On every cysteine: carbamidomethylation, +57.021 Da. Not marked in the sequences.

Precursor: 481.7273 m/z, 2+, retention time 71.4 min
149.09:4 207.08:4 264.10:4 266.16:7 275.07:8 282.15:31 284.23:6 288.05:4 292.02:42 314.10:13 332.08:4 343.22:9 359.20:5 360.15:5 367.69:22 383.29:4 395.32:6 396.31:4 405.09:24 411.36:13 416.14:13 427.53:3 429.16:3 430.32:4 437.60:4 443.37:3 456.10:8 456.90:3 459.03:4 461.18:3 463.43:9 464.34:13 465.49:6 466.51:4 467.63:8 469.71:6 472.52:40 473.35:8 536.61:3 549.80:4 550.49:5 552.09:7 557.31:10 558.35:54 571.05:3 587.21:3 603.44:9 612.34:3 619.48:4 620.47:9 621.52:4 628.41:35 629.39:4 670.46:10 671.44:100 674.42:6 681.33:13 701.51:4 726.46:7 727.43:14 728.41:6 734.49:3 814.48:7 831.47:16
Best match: MCLFEPR(+10.01)
ID confidence: confident
Also possible: none
Modifications: a heavy SILAC label on R7
Formula: C35[13C]6H65N7[15N]4O11S2
Calculated mass: 961.4389 Da
Mass error: +1.2 ppm
Explained intensity: 52%
Bond coverage: 5 of 6
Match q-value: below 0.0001
Protein: Cell division protein SepF (sepF, A6QG89)
Protein's organism: Staphylococcus aureus
Observed mass: 961.440 Da
Residues the ladder does not order: P6-R7
Fragment matches:
* 282.15 = y2
* 411.36 = y3
* 558.35 = y4
* 671.44 = y5
* 831.47 = y6
* 416.14 = y6^2
* 292.02 = b2
* 405.09 = b3
* 681.33 = b5
* 814.48 = y6-17
* 275.07 = b2-17
* 264.10 = a2
* 472.52 = precursor-18^2

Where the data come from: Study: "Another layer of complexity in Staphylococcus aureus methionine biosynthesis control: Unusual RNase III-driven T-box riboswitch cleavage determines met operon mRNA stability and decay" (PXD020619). The sample analysed here came from Staphylococcus aureus subsp. aureus str. Newman. Proteolysis: trypsin. The fragments were produced by CID. Fragment masses are of low resolution, good to about 0.5 m/z.